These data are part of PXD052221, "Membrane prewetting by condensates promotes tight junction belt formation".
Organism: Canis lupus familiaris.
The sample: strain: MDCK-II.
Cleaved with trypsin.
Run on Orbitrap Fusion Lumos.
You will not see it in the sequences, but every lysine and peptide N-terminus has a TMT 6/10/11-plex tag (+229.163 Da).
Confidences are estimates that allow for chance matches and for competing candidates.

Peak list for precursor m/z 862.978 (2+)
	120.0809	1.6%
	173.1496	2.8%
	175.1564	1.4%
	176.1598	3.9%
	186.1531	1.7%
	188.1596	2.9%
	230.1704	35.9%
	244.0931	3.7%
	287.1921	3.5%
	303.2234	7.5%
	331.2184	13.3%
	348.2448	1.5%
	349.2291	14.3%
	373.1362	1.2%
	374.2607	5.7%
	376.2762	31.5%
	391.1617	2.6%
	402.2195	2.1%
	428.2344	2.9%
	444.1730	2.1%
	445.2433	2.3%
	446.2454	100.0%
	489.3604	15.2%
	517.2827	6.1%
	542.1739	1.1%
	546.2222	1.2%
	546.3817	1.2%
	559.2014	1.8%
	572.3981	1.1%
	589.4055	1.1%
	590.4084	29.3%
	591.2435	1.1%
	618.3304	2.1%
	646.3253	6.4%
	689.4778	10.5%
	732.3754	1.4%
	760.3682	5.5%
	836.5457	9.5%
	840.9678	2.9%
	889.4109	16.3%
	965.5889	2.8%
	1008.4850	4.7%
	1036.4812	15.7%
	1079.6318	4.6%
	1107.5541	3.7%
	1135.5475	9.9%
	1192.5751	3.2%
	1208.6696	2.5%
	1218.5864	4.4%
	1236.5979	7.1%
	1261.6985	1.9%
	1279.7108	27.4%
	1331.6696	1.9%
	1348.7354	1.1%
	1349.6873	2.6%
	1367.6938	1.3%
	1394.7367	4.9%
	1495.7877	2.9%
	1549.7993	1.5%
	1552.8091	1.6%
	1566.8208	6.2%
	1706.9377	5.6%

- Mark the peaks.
  y1 +K: 376.2762
y2 +I: 489.3604
y3 +T: 590.4084
y4 +V: 689.4778
y5 +F: 836.5457
y6 +E: 965.5889
y7 +N: 1079.6318
y8 +E: 1208.6696
y9 +A: 1279.7108
y10 +N[Deamidated]: 1394.7367
b1 +T: 331.2184
b2 +N[Deamidated]: 446.2454
b3 +A: 517.2827
b4 +E: 646.3253
b5 +N: 760.3682
b6 +E: 889.4109
b7 +F: 1036.4812
b8 +V: 1135.5475
b9 +T: 1236.5979
b10 +I: 1349.6873
y3-H2O: 572.3981
y9-H2O: 1261.6985
b2-H2O: 428.2344
b9-H2O: 1218.5864
b10-H2O: 1331.6696
a1: 303.2234
a4: 618.3304
a5: 732.3754
a7: 1008.4850
a8: 1107.5541
int EN: 244.0931
int ENE: 373.1362
int NEF: 391.1617
int AENE: 444.1730
imm(F): 120.0809
intact tag: 230.1704

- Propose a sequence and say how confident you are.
  * TN[Deamidated]AENEFVTIK	99%

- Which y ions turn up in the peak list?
  y1, y2, y3, y4, y5, y6, y7, y8, y9 and y10.